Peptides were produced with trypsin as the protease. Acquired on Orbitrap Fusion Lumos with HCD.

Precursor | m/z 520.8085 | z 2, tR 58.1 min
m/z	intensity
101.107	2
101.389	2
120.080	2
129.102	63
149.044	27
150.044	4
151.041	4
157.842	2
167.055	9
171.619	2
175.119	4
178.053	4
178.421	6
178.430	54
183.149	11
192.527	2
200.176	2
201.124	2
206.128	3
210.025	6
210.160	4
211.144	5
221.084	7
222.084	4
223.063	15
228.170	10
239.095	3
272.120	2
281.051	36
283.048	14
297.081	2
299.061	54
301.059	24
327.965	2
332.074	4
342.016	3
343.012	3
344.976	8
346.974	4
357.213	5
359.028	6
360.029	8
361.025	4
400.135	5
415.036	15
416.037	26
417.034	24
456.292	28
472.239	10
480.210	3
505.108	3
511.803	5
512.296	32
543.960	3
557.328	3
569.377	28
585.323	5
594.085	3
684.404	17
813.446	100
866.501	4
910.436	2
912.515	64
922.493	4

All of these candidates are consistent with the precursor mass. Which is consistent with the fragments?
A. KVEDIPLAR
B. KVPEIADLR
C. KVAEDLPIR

A, KVEDIPLAR.

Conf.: very high, 99%
Explained peaks:
y7: 813.446
y8: 912.515
prec-NH3 2+: 512.296
y4: 456.292
y5: 569.377
y6: 684.404
b4: 472.239
b2: 228.170
b5: 585.323
b2-NH3: 211.144
b3: 357.213
prec-H2O 2+: 511.803
y1: 175.119
b8: 866.501
b2-H2O: 210.160
a5: 557.328
a1: 101.107
a2: 200.176